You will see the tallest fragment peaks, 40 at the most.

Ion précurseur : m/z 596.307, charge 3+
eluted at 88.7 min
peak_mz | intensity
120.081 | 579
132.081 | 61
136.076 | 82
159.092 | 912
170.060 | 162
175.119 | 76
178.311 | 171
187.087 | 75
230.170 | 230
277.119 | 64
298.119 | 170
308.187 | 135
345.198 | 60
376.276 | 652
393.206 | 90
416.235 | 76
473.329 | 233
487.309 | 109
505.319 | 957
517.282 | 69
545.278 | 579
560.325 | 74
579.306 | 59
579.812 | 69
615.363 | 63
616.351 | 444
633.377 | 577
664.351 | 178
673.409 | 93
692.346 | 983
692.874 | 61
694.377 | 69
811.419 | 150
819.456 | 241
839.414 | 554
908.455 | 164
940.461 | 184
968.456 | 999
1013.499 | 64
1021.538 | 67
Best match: [TMT6plex]-DAEFFEWQEK[TMT6plex], 0.99
Elemental formula: C78[13C]8H121N15[15N]2O24; Calculated monoisotopic mass: 1785.8979 Da; Intensity explained: 83%; Cleavages seen: 9 of 9; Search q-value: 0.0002; Observed mass: 1785.899 Da; Stretches of unproven order: none
Ions assigned: 376.276 y1, 505.319 y2, 633.377 y3, 819.456 y4, 345.198 b1, 416.235 b2, 545.278 b3, 692.346 b4, 839.414 b5, 968.456 b6, 487.309 y2-H2O, 615.363 y3-H2O, 616.351 y3-NH3, 308.187 y3-H2O++, 517.282 a3, 664.351 a4, 811.419 a5, 940.461 a6, 277.119 internal EF, 120.081 imm(F), 159.092 imm(W), 230.170 tag ion

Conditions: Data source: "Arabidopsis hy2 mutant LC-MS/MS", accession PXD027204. The sample analysed here came from Arabidopsis thaliana. Experimental condition: strain: Col-4; material: seedlings; genotype: wild type; medium: half-strength Murashige and Skoog, 1% sucrose, agar; fraction: 5. Digestion enzyme: trypsin. Fragmentation was carried out by HCD, with Orbitrap Fusion Lumos as the instrument.